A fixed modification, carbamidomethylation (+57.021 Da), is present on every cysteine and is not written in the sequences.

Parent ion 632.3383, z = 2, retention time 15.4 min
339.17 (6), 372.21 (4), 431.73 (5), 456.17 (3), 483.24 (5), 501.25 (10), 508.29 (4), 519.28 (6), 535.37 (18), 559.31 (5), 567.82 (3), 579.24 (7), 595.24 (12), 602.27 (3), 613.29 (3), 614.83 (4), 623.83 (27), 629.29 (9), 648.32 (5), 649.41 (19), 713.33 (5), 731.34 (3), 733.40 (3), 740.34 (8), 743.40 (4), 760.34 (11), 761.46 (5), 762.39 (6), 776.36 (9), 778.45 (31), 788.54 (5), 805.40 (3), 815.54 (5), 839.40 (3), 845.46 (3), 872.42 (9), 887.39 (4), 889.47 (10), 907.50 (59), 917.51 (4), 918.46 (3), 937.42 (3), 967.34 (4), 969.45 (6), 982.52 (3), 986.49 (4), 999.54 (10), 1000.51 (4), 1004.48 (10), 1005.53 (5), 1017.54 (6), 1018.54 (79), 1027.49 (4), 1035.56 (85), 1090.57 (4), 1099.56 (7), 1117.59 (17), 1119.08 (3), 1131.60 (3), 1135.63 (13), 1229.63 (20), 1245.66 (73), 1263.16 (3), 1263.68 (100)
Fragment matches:
y4	535.37
y5	649.41
y6	778.45
y7	907.50
y8	1035.56
y9 2+	567.82
b8	1004.48
y8-H2O	1017.54
y8-NH3	1018.54
y9-NH3	1117.59
y9-NH3 2+	559.31
b3-H2O	339.17
b7-H2O	839.40
b9-H2O	1099.56
parent-NH3 2+	623.83
parent	1263.68
Best match: EVQEENKFLK
P(correct): 99%
Formula: C56H90N14O19
Calculated monoisotopic mass: 1262.6507 Da
Precursor mass error: +9.0 ppm
Cleavages seen: 7 of 9
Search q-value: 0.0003
Order not shown by the fragments: K7-F8, L9-K10

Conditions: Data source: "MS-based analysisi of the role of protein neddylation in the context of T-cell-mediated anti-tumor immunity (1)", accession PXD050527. The sample is from Mus musculus. The study asks how protein neddylation (NEDD8 conjugation, dependent on NAE1) shapes CD8+ T-cell anti-tumor function. Proteomes of activated NAE1-knockout CD8+ T cells and of CD8+ T cells treated with the neddylation inhibitor MLN4924 were compared with controls, and NEDD8 interactors were examined. Proteins resolved by SDS-PAGE (4-12% Bis-Tris), SYPRO Ruby stained; each lane reduced, alkylated and in-gel trypsin digested; peptides analysed by LC-MS/MS on a timsTOF Pro. Recorded for this sample: extract: SDS-PAGE lane, in-gel tryptic digest. Proteins were subjected to digestion with trypsin. MS instrument: timsTOF Pro.